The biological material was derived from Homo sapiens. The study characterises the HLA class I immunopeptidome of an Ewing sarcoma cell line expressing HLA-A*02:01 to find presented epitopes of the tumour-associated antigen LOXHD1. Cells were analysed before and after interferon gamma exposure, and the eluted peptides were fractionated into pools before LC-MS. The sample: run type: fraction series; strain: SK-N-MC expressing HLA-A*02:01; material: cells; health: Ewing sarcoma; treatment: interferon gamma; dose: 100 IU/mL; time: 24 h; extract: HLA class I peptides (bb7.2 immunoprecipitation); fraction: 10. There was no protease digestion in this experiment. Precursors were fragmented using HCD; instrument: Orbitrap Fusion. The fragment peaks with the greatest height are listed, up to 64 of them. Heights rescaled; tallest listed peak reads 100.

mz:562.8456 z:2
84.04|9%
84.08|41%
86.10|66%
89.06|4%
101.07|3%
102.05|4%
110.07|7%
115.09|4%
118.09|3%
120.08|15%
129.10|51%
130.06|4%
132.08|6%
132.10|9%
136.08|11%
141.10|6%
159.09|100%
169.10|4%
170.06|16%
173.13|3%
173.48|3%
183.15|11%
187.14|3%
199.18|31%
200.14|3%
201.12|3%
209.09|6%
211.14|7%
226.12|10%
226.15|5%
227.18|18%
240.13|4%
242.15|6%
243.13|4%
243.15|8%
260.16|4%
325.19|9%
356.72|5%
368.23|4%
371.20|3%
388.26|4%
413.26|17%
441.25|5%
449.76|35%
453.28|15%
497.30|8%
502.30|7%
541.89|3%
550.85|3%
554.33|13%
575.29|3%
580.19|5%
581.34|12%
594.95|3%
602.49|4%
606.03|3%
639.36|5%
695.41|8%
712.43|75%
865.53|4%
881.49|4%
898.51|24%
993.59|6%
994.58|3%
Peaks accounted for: imm(Q-NH3) 84.04, imm(K-NH3) 84.08, imm(L/I) 86.10, imm(Q) 101.07, y1 132.10, imm(W) 159.09, internal-PI-CO 183.15, a2 199.18, internal-PI 211.14, b2 227.18, y2-H2O 242.15, y2-NH3 243.13, internal-NK 243.15, y2 260.16, internal-PIN 325.19, y6++ 356.72, internal-NKQ 371.20, y3 388.26, b3 413.26, y7-NH3++ 441.25, y7++ 449.76, internal-PINK 453.28, b8++ 497.30, y4 502.30, prec-NH3++ 554.33, internal-PINKQ 581.34, y6-NH3 695.41, y6 712.43, b7 865.53, y7-NH3 881.49, y7 898.51, b8 993.59, y8-NH3 994.58
Leading candidate: LLWPINKQL
ID confidence: 99%
Mods: none; Formula: C55H89N13O12; Explained intensity: 74%; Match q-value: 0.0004; From protein: 1-acyl-sn-glycerol-3-phosphate acyltransferase delta (AGPAT4, Q9NRZ5); Residues: 37-45; Taxon: Homo sapiens; Neutral mass: 1123.677 Da; Order not shown by the fragments: P4-I5